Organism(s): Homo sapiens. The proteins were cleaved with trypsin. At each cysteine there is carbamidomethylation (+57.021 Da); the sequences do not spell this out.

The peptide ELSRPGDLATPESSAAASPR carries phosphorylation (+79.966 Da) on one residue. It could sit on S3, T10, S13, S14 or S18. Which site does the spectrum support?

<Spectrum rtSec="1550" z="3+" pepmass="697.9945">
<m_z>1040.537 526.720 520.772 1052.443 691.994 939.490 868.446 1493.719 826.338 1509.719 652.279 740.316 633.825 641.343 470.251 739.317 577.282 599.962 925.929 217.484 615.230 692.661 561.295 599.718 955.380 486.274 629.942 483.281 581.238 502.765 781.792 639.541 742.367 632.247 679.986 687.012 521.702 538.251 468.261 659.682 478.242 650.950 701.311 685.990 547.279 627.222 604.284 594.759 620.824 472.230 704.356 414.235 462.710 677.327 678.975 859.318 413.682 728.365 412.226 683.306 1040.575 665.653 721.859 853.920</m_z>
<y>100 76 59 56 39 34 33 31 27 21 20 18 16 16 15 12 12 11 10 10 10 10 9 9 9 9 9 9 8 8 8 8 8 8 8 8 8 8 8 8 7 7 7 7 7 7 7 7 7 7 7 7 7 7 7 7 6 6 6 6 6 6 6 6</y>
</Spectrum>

The modification is located at S18, i.e. ELSRPGDLATPESSAAAS[Phospho]PR. y(5) at 581.238 and y(6) at 652.279 can be matched with the modification on S18, but not with it on S14. Checked against y(5) at 581.238, y(6) at 652.279 and y(7) at 739.317: S18 fits, no fit for S13. What is seen for b(10)^2+ at 520.772, y(10)^2+ at 526.720 and b(10) at 1040.537 fits S18 and does not fit T10.

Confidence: 0.99
Ion assignments: y(4)-H3PO4 412.23 | y(8)^2+ 413.68 | b(4)-H2O 468.26 | b(9)^2+ 470.25 | b(4) 486.27 | b(10)^2+ 520.77 | y(10)^2+ 526.72 | y(5) 581.24 | b(12)^2+ 633.83 | y(7)-H3PO4 641.34 | y(6) 652.28 | b(13)^2+ 677.33 | p-H2O^3+ 691.99 | y(8)-H3PO4 728.37 | y(7) 739.32 | y(8) 826.34 | b(8) 868.45 | b(9) 939.49 | y(9) 955.38 | b(10) 1040.54 | y(10) 1052.44 | b(15)-H2O 1493.72